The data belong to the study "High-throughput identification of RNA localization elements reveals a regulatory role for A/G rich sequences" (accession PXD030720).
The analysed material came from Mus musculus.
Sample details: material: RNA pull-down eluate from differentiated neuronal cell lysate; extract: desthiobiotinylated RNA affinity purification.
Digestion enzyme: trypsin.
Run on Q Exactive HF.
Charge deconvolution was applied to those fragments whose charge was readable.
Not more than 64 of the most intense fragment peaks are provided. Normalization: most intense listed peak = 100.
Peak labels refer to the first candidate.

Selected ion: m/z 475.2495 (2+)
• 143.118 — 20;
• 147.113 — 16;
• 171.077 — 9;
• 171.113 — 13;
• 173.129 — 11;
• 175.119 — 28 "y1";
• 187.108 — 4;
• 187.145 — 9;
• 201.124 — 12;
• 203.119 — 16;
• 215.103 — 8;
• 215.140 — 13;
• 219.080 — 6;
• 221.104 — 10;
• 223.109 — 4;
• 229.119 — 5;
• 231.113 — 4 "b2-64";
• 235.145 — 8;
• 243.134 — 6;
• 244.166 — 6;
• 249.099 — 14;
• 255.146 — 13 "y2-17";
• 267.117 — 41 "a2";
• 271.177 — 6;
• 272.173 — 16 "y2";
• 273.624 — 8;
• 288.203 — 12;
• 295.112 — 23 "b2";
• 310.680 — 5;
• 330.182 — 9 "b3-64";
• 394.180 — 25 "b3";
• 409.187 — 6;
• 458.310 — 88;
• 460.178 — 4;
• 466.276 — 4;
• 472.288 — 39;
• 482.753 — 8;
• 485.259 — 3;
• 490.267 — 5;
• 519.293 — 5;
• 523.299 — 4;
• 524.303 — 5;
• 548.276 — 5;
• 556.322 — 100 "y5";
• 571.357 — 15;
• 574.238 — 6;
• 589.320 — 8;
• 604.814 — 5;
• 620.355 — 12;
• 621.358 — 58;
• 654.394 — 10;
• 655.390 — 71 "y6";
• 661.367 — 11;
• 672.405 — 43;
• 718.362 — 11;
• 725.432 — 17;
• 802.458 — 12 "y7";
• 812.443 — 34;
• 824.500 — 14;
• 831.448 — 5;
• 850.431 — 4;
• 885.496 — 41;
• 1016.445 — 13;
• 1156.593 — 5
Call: M(ox)FVGQVPR (prob. 0.99)
Mods: oxidation on M1 | Formula: C42H68N12O11S | Theoretical neutral mass: 948.4851 Da | Mass error: -0.7 ppm | Cleavages seen: 5 of 7 | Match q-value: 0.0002 | Source protein: CUGBP Elav-like family member 1 (Celf1, P28659) | Protein positions: 18-25 | Observed mass: 948.484 Da | Order not shown by the fragments: G4-V6